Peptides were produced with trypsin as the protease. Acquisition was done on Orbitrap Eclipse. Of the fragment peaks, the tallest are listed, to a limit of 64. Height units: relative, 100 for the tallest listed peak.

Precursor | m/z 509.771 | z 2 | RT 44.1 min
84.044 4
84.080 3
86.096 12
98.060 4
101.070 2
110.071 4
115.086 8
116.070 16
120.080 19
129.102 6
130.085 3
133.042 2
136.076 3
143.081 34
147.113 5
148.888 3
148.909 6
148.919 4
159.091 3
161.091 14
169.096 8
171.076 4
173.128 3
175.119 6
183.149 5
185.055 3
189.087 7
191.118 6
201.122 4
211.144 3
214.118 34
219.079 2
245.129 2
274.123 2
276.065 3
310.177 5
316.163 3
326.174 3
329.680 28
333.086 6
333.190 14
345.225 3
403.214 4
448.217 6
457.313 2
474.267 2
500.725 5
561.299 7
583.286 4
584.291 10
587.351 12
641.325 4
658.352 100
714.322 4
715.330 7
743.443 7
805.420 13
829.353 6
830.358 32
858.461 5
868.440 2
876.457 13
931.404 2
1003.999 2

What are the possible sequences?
{"AAAFPLDSAR": 0.99}

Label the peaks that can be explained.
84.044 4 ?
84.080 3 ?
86.096 12 imm(L/I)
98.060 4 ?
101.070 2 ?
110.071 4 ?
115.086 8 a_2+
116.070 16 ?
120.080 19 imm(F)
129.102 6 ?
130.085 3 ?
133.042 2 ?
136.076 3 ?
143.081 34 b_2+
147.113 5 ?
148.888 3 ?
148.909 6 ?
148.919 4 ?
159.091 3 ?
161.091 14 ?
169.096 8 ?
171.076 4 ?
173.128 3 ?
175.119 6 y_1+
183.149 5 int. PL-CO
185.055 3 ?
189.087 7 ?
191.118 6 ?
201.122 4 ?
211.144 3 int. PL
214.118 34 b_3+
219.079 2 ?
245.129 2 int. FP
274.123 2 ?
276.065 3 ?
310.177 5 ?
316.163 3 y_3-NH3+
326.174 3 int. PLD
329.680 28 y_6++
333.086 6 ?
333.190 14 y_3+
345.225 3 ?
403.214 4 y_7++
448.217 6 y_4+
457.313 2 ?
474.267 2 ?
500.725 5 ?
561.299 7 y_5+
583.286 4 ?
584.291 10 ?
587.351 12 ?
641.325 4 y_6-NH3+
658.352 100 y_6+
714.322 4 ?
715.330 7 ?
743.443 7 ?
805.420 13 y_7+
829.353 6 ?
830.358 32 ?
858.461 5 ?
868.440 2 ?
876.457 13 y_8+
931.404 2 ?
1003.999 2 ?